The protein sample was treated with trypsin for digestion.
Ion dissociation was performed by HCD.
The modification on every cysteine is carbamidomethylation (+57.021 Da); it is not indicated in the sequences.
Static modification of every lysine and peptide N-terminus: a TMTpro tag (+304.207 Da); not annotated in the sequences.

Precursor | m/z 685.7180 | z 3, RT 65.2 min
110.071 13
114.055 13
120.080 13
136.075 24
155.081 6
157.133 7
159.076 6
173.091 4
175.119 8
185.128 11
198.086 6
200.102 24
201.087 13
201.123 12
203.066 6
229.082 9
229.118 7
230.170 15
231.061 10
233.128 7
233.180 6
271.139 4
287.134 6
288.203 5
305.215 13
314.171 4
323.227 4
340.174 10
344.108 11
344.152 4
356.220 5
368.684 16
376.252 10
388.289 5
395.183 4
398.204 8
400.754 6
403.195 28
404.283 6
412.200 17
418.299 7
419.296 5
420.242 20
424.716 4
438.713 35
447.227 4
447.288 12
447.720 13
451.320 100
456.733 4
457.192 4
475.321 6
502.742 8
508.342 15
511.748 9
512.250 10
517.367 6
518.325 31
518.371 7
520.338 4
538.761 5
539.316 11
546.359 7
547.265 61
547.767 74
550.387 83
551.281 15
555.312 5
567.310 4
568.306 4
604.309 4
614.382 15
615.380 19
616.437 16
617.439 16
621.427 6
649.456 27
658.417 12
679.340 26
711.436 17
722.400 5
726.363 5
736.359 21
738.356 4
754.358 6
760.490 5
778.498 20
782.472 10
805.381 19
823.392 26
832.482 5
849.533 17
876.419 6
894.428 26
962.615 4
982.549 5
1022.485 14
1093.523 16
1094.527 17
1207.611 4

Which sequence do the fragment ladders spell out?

With m/z 685.7180 and charge 3+, the precursor has a neutral mass of 2054.132 Da.

Series: y; read from: C-terminus; start: water plus a proton (19.018):
y1 451.320: +432.302 = K(+304.21)
y2 550.387: +99.067 = V
y3 649.456: +99.069 = V
y4 778.498: +129.042 = E
y5 849.533: +71.035 = A
y6 962.615: +113.082 = L/I
From the final y ion to the full peptide (MH+): 1092.52 = unidentified residues

Here is the b series, read from the N-terminus and starting from a proton (1.007):
b1 420.242: +419.235 = D with the terminal +304.21
b2 551.281: +131.039 = M
b3 679.340: +128.059 = Q
b4 736.359: +57.019 = G
b5 823.392: +87.033 = S
b6 894.428: +71.036 = A
b7 1022.485: +128.057 = Q
b8 1093.523: +71.038 = A

The spectrum matches DMQGSAQALAEVVK, whose calculated mass is 2054.133 Da. The steps do not tell L from I, so the letters chosen there are not shown by the ladders.

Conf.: firm
Peaks accounted for: 271.139 is int(AQA), 287.134 is int(SAQ), 305.215 is whole tag, 314.171 is int(LAE), 420.242 is b1, 451.320 is y1, 550.387 is y2, 551.281 is b2, 649.456 is y3, 679.340 is b3, 736.359 is b4, 760.490 is y4-H2O, 778.498 is y4, 805.381 is b5-H2O, 823.392 is b5, 849.533 is y5, 876.419 is b6-H2O, 894.428 is b6, 962.615 is y6, 1022.485 is b7, 1093.523 is b8, 1094.527 is b8 iso1